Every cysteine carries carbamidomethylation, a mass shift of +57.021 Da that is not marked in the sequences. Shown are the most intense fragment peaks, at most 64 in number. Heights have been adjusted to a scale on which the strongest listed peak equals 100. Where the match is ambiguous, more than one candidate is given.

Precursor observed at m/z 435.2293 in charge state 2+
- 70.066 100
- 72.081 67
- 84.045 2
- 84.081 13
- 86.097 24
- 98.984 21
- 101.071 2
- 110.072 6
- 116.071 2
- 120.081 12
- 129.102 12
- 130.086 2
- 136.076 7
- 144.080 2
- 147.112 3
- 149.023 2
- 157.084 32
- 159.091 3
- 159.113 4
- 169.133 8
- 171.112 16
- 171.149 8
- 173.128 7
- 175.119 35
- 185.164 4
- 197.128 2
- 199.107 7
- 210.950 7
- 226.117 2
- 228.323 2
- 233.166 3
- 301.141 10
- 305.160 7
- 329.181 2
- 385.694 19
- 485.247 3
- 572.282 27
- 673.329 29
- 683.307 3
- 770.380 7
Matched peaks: y1 (175.119) | y3 (485.247) | y4 (572.282) | y5 (673.329) | y6 (770.380) | y6++ (385.694) | b2 (197.128) | y2-NH3 (305.160) | a2 (169.133) | int PT-CO (171.112) | int PT (199.107) | P immonium (70.066) | V immonium (72.081) | F immonium (120.081) | Y immonium (136.076)
Best match: VPTSYFR (98%)
Mods: none; Molecular formula: C41H60N10O11; Calculated mass: 868.4443 Da; Precursor mass error: -0.3 ppm; Bonds covered: 5 of 6; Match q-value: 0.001; Species: Dreissena polymorpha; Observed mass: 868.444 Da; Order not shown by the fragments: Y5-F6

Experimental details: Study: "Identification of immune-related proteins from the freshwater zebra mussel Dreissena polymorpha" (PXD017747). The sample was obtained from Dreissena polymorpha. Peptides were generated by digestion with trypsin. The mass spectrometer used for acquisition was Q Exactive HF.